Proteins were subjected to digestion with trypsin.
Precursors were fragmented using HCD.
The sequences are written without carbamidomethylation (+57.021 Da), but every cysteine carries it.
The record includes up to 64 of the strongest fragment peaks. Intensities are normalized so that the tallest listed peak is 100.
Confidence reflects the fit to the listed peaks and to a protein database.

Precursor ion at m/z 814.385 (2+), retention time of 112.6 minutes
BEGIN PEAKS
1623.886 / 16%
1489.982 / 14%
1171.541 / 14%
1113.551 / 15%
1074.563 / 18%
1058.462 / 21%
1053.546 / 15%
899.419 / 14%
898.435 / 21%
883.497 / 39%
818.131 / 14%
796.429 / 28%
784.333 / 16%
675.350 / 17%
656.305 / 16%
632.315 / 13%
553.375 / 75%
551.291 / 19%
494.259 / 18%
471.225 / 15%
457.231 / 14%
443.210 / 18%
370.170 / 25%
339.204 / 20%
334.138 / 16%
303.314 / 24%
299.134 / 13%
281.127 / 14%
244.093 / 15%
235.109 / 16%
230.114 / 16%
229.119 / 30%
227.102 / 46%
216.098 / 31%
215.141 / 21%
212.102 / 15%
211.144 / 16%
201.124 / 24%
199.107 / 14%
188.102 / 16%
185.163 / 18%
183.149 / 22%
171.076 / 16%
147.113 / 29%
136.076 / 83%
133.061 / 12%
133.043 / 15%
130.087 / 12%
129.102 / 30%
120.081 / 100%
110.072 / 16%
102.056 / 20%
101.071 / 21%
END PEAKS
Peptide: LDLDLCEAFGPSYK (firm)
Modifications: only the fixed ones
Elemental formula: C73H110N16O24S
Theoretical neutral mass: 1626.7600 Da
Intensity explained: 37%
Backbone bonds with an ion: 7 of 13
Neutral mass: 1626.755 Da
Stretches of unproven order: L1-D2, L3-D4, E7-F9, P11-Y13
Marked peaks:
* 102.056 = imm E
* 120.081 = imm F
* 129.102 = y1-H2O
* 130.087 = y1-NH3
* 133.043 = imm C(cam)
* 136.076 = imm Y
* 147.113 = y1
* 201.124 = a2
* 229.119 = b2
* 457.231 = b4
* 494.259 = y4
* 551.291 = y5
* 898.435 = y8
* 1058.462 = y9
* 1171.541 = y10